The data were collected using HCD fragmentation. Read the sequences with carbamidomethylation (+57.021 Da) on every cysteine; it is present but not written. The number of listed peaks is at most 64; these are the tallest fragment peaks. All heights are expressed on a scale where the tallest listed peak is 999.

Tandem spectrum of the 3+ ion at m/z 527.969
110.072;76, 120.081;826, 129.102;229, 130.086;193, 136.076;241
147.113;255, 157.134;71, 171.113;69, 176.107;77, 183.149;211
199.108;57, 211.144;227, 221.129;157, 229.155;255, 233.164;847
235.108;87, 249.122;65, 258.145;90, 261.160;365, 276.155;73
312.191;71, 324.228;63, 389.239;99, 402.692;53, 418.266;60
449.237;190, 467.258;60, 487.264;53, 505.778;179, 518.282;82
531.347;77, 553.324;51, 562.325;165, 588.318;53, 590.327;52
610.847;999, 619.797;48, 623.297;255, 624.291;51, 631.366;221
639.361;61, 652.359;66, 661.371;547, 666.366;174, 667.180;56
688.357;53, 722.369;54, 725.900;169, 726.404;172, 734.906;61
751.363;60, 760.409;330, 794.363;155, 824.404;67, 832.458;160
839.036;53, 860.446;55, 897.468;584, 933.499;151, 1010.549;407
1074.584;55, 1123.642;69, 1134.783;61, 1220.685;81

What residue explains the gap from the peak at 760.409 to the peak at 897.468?
The observed gap, 137.059, agrees with the residue mass of histidine (H), 137.059.

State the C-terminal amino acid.
Lysine (K)

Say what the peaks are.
{"147.113": "y1", "276.155": "y2", "389.239": "y3", "518.282": "y4", "631.366": "y5", "760.409": "y6", "897.468": "y7", "449.237": "y7++", "1010.549": "y8", "505.778": "y8++", "1123.642": "y9", "562.325": "y9++", "1220.685": "y10", "610.847": "y10++", "661.371": "y11++", "734.906": "y12++", "261.160": "b2", "129.102": "y1-H2O", "130.086": "y1-NH3", "258.145": "y2-H2O", "725.900": "y12-H2O++", "467.258": "b8-H2O++", "233.164": "a2", "171.113": "int. TP-CO", "183.149": "int. PL-CO", "199.108": "int. TP", "211.144": "int. PL", "221.129": "int. FT-CO", "249.122": "int. FT", "312.191": "int. TPL", "324.228": "int. PLL", "590.327": "int. PLLHQ(deam)", "110.072": "imm. H", "120.081": "imm. F", "726.404": "y12-H2O++ isotope"}

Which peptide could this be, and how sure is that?
#1 IFTPLLHQ(deam)IELEK | 0.99